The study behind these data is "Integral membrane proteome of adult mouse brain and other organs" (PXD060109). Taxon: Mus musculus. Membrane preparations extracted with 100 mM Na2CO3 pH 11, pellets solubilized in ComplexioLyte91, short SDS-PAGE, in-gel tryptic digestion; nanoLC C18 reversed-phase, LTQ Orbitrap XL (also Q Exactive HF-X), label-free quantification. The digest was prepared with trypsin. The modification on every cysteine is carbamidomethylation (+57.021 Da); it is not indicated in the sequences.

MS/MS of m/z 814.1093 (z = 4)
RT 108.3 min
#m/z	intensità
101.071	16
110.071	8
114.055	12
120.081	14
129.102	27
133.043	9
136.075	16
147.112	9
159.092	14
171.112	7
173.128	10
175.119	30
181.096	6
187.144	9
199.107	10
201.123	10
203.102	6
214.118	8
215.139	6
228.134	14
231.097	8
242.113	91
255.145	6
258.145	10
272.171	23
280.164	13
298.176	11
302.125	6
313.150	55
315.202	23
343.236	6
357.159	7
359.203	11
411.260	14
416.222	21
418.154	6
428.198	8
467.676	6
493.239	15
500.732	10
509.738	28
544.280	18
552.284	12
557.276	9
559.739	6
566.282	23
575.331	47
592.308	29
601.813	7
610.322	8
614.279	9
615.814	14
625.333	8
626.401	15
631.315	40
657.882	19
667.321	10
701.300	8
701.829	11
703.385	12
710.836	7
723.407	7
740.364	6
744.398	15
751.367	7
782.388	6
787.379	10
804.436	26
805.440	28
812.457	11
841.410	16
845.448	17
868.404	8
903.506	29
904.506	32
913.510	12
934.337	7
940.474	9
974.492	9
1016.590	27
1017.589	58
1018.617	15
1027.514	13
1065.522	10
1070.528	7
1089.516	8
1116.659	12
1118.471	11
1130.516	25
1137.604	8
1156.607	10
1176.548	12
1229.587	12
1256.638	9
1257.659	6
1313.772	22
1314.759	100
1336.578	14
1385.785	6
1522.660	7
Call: GVNSCQQCLAVSPVCAWCSDETLSQGSPR
ID confidence: 0.99
Modified residues: only the fixed ones; Chemical formula: C131H209N41O48S4; Calculated mass: 3252.4057 Da; Matched intensity: 20%; Cleavages seen: 14 of 28; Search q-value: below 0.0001; Protein's organism: Mus musculus; Observed mass: 3252.408 Da; Order not fixed by the main ion series: G1-A10, V11-A16
Fragment matches: 175.12 -> y_1+; 272.17 -> y_2+; 359.20 -> y_3+; 416.22 -> y_4+; 544.28 -> y_5+; 631.32 -> y_6+; 744.40 -> y_7+; 845.45 -> y_8+; 974.49 -> y_9+; 1089.52 -> y_10+; 1176.55 -> y_11+; 1336.58 -> y_12+; 1522.66 -> y_13+; 1118.47 -> b_10+; 255.15 -> y_2-NH3+; 129.10 -> a_2+; 101.07 -> immonium Q; 133.04 -> immonium C(cam); 159.09 -> immonium W